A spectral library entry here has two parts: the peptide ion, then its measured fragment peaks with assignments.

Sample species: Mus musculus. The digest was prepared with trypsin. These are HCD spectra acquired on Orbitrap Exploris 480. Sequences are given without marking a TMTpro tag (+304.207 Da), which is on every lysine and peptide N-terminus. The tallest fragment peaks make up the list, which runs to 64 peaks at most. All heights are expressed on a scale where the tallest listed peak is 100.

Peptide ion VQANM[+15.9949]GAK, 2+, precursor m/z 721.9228
[173.151, 4]
[178.168, 4]
[230.172, 29]
[233.182, 7]
[248.196, 4]
[251.206, 4]
[276.218, 7]
[305.216, 22] <cleaved tag>
[376.290, 30] <a1>
[388.291, 5]
[404.285, 50] <b1>
[451.323, 28] <y1>
[504.350, 6] <a2>
[522.361, 8] <y2>
[532.345, 34] <b2>
[575.387, 6] <a3>
[579.382, 33] <y3>
[603.382, 27] <b3>
[605.363, 3]
[654.404, 17]
[662.420, 19] <y4-CH4SO>
[672.406, 8]
[681.410, 6]
[689.431, 29] <a4>
[689.924, 100] <prec-CH4SO^2>
[713.411, 7] <prec-NH3^2>
[714.411, 9]
[717.426, 27] <b4>
[726.419, 5] <y4>
[776.464, 20] <y5-CH4SO>
[800.466, 9] <b5-CH4SO>
[840.463, 11] <y5>
[847.501, 19] <y6-CH4SO>
[857.487, 9] <b6-CH4SO>
[911.500, 8] <y6>
[928.523, 10] <b7-CH4SO>
[946.540, 4]
[958.535, 10]
[975.562, 26] <y7-CH4SO>
[989.539, 3]
[992.522, 4] <b7>
[1039.561, 6] <y7>
[1074.630, 10]
[1138.627, 4]
[1146.670, 6]
[1147.665, 6]
[1149.677, 8]
[1200.682, 6]
[1201.681, 8]
[1204.690, 5]
[1205.698, 6]
[1206.696, 6]
[1216.710, 11]
[1217.704, 39]
[1221.713, 28]
[1222.716, 40]
[1223.719, 56]
[1270.688, 4]
[1271.694, 4]
[1281.708, 7]
[1282.704, 9]
[1285.711, 7]
[1286.716, 11]
[1287.717, 18]
Match probability: 99%

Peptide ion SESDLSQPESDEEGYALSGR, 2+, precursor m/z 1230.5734
[138.056, 35]
[141.103, 17]
[155.083, 17]
[169.098, 19]
[175.120, 34] <y1>
[204.088, 16]
[226.120, 19]
[227.104, 34]
[230.172, 46]
[233.182, 27]
[252.136, 17]
[305.216, 38] <cleaved tag>
[319.174, 17] <y3>
[323.173, 24]
[355.163, 24] <internal QPE>
[376.254, 21]
[392.249, 39] <b1>
[394.211, 18]
[432.259, 17] <y4>
[434.260, 36]
[451.323, 43]
[483.223, 13]
[505.298, 33]
[521.293, 29] <b2>
[538.356, 27]
[547.345, 28]
[548.377, 20]
[561.303, 26]
[637.296, 21]
[685.425, 23]
[694.415, 30]
[708.334, 38]
[723.352, 87] <b4>
[723.385, 32] <y7>
[751.348, 14]
[781.446, 15]
[798.509, 14]
[836.437, 33] <b5>
[852.427, 19] <y8>
[853.429, 22]
[923.472, 26] <b6>
[940.498, 18]
[981.469, 60] <y9>
[982.474, 98]
[999.587, 16]
[1023.535, 23] <a7>
[1033.521, 25] <b7-H2O>
[1051.531, 38] <b7>
[1052.533, 40] <b7+i>
[1131.681, 15]
[1148.704, 22]
[1184.536, 22]
[1201.625, 18]
[1222.576, 34]
[1409.624, 44] <y13>
[1410.633, 100]
[1625.718, 18]
[1626.729, 20]
[1738.802, 40]
[1739.807, 55]
[2301.023, 14]
[2302.023, 42]
[2305.029, 17]
[2306.036, 27]
Match probability: 90%

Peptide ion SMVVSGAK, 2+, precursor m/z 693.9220
[120.082, 12]
[136.077, 8]
[137.465, 7]
[175.120, 30]
[179.171, 7]
[211.146, 7]
[226.556, 6]
[226.563, 7]
[230.172, 48]
[232.179, 20]
[237.771, 7]
[248.196, 12]
[258.718, 7]
[259.142, 6]
[267.410, 7]
[281.306, 6]
[283.143, 7]
[305.216, 41] <cleaved tag>
[322.190, 17]
[338.729, 6]
[348.601, 6]
[364.253, 7] <a1>
[388.291, 11]
[392.249, 43] <b1>
[416.659, 7]
[418.301, 11]
[451.323, 63] <y1>
[458.101, 6]
[495.296, 15] <a2>
[505.281, 10] <b2-H2O>
[522.361, 20] <y2>
[523.291, 62] <b2>
[536.979, 7]
[575.882, 7]
[579.383, 42] <y3>
[594.365, 20] <a3>
[603.269, 6]
[622.360, 100] <b3>
[666.415, 89] <y4>
[721.429, 80] <b4>
[762.176, 8]
[765.485, 58] <y5>
[780.465, 8] <a5>
[784.473, 25]
[786.296, 8]
[788.788, 8]
[808.457, 33] <b5>
[810.400, 7]
[847.477, 12] <b6-H2O>
[864.554, 22] <y6>
[865.484, 17] <b6>
[936.522, 36] <b7>
[995.597, 16] <y7>
[1082.630, 21]
[1113.554, 10]
[1154.661, 7]
[1155.669, 9]
[1157.673, 10]
[1224.710, 9]
[1225.701, 75]
[1226.700, 78]
[1230.710, 36]
[1231.625, 15]
[1231.718, 57]
Match probability: 99%

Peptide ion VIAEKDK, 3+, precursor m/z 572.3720
[230.172, 72]
[232.179, 15]
[233.182, 28]
[233.188, 12]
[255.147, 11]
[305.216, 59] <cleaved tag>
[376.290, 30] <a1>
[388.291, 22]
[404.285, 100] <b1>
[451.323, 75] <y1>
[517.371, 43] <b2>
[566.351, 25] <y2>
[575.884, 10]
[588.409, 23] <b3>
[599.874, 12] <y5^2>
[632.895, 13] <b6^2>
[641.901, 10]
[656.415, 33] <y6^2>
[689.458, 14] <a4>
[705.950, 17]
[717.453, 21] <b4>
[742.468, 12]
[743.470, 18]
[768.975, 12]
[776.992, 38]
[777.488, 90]
[778.486, 95]
[780.995, 81]
[781.983, 10]
[845.536, 11]
[983.572, 17]
[985.570, 15]
[988.581, 13]
[989.590, 13]
[1038.602, 13]
[1039.602, 14]
[1043.616, 14]
[1103.651, 13]
[1107.660, 11]
[1109.662, 11]
[1110.668, 13] <y4-NH3>
[1127.694, 11] <y4>
[1150.686, 14]
[1151.683, 16]
[1154.696, 16]
[1198.745, 15] <y5>
[1255.772, 12]
[1311.821, 10] <y6>
[1321.796, 14]
[1330.818, 11]
[1331.819, 20]
[1376.804, 13]
[1378.809, 16]
[1388.844, 19]
[1390.844, 22]
[1392.832, 71]
[1394.824, 76]
[1396.827, 55]
[1398.845, 27]
[1400.847, 55]
[1402.849, 40]
[1404.867, 61]
[1406.861, 67]
[1426.837, 10]
Match probability: 99%

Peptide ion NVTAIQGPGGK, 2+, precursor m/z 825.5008
[138.056, 9]
[175.120, 3]
[204.088, 5]
[230.172, 29]
[232.179, 3]
[233.182, 7]
[248.196, 4]
[305.216, 21] <cleaved tag>
[388.291, 8]
[391.266, 4] <a1>
[418.301, 11]
[419.260, 50] <b1>
[420.246, 4]
[451.323, 15] <y1>
[490.334, 17] <a2>
[508.345, 12] <y2>
[518.330, 38] <b2>
[564.323, 4]
[565.368, 13] <y3>
[575.351, 7]
[591.383, 7] <a3>
[601.311, 5]
[601.367, 10] <b3-H2O>
[619.378, 38] <b3>
[646.389, 6]
[662.420, 67] <y4>
[672.405, 12] <b4-H2O>
[675.355, 3]
[690.415, 76] <b4>
[693.432, 7]
[719.442, 100] <y5>
[724.399, 3]
[775.504, 14] <a5>
[803.500, 55] <b5>
[808.460, 6]
[816.499, 4] <prec-H2O^2>
[816.990, 9] <prec-NH3^2>
[820.529, 5]
[829.492, 15]
[830.474, 37] <y6-NH3>
[847.502, 37] <y6>
[903.564, 5] <a6>
[925.548, 4]
[931.560, 41] <b6>
[960.586, 29] <y7>
[988.581, 18] <b7>
[1031.625, 16] <y8>
[1132.674, 15] <y9>
[1142.658, 5] <b9>
[1199.685, 4] <b10>
[1231.741, 14] <y10>
[1345.782, 4]
[1420.838, 5]
[1471.840, 4]
[1472.841, 5]
[1475.849, 5]
[1476.853, 8]
[1477.856, 12]
[1487.869, 3]
[1488.865, 17]
[1489.858, 20]
[1492.869, 20]
[1493.871, 27]
[1494.877, 35]
Match probability: 99%

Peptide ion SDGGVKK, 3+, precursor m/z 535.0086
[156.139, 35]
[174.150, 16]
[175.120, 10]
[179.171, 7]
[230.115, 4]
[230.172, 10]
[232.179, 12]
[233.182, 23]
[233.188, 4]
[305.216, 20] <cleaved tag>
[334.243, 10]
[362.239, 5]
[380.250, 10]
[388.291, 6]
[392.250, 10] <b1>
[404.284, 4]
[410.262, 8]
[451.323, 17] <y1>
[491.243, 4]
[507.278, 56] <b2>
[507.330, 7]
[520.366, 4] <y4^2>
[548.875, 38] <y5^2>
[606.389, 9] <y6^2>
[649.906, 8]
[667.400, 5]
[685.924, 7]
[692.395, 4]
[712.436, 7]
[720.948, 12]
[721.444, 56]
[721.941, 100]
[723.491, 9]
[774.468, 4]
[864.569, 5]
[907.473, 5]
[908.559, 5]
[909.548, 9]
[912.485, 4]
[913.491, 5]
[914.565, 4]
[915.565, 4]
[934.617, 12]
[935.608, 20]
[936.604, 37]
[941.624, 5]
[991.562, 5]
[992.561, 8]
[1050.636, 7]
[1051.635, 8]
[1096.743, 4] <y5>
[1137.667, 4]
[1138.668, 8]
[1209.702, 7]
[1210.701, 9]
[1212.704, 6]
[1262.726, 4]
[1263.716, 6]
[1264.718, 16]
[1278.750, 12]
[1280.740, 44]
[1282.737, 57]
[1286.757, 14]
[1290.766, 4]
Match probability: 95%